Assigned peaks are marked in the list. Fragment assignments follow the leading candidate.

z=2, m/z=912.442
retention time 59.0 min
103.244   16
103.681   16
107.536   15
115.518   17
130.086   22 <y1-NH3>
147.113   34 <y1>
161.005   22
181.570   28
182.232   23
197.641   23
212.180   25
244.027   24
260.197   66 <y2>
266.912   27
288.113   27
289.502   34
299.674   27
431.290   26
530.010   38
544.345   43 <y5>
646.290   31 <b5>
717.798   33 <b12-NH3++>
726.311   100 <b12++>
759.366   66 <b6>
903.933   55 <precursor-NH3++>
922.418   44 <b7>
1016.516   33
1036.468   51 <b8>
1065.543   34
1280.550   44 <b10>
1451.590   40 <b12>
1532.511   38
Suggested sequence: RGPC(+119.00)IIYNEDNGIIK (0.85); alternatively something unlisted (0.15)
Mods: cysteinylation on C4 | Molecular formula: C77H126N22O25S2 | Share of listed intensity explained: 56% | Organism: Homo sapiens | Order taken from the database: R1-I5, E9-D10, N11-G12

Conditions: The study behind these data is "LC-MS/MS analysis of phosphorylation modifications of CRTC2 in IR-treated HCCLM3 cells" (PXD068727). The sample derives from Homo sapiens. The sample: strain: HCCLM3; material: cells; treatment: ionizing irradiation; extract: CRTC2 pull-down, tryptic digest. The proteins had been digested by trypsin. The instrument in this experiment was Orbitrap Eclipse; ions were fragmented by HCD.